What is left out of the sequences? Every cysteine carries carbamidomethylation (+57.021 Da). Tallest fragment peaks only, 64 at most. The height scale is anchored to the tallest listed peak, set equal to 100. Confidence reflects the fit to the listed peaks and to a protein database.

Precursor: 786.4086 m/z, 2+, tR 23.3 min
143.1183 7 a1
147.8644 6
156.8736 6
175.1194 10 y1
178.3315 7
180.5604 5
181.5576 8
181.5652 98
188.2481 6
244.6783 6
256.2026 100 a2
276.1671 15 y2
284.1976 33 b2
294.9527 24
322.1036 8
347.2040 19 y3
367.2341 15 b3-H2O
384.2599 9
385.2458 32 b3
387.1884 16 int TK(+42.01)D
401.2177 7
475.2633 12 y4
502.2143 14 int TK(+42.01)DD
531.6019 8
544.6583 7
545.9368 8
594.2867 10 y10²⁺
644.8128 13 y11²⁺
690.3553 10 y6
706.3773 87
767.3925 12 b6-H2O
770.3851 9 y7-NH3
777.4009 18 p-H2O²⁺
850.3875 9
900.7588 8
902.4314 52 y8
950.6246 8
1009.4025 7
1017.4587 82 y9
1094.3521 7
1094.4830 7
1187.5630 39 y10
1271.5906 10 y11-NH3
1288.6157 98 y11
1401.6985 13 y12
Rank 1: K(+42.01)LTK(+42.01)DDPSQQATR
Estimated confidence: fairly high
Calculated mass: 1570.7951 Da
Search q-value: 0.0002

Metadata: Material from Saccharomyces cerevisiae was analysed. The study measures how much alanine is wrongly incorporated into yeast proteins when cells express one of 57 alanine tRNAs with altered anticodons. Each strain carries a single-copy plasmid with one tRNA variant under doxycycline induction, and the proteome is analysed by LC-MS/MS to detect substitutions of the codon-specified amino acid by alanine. Sample details: material: cells; medium: medium lacking leucine and uracil. The peptides come from proteins digested with trypsin. Instrument and fragmentation method: Orbitrap Eclipse, HCD.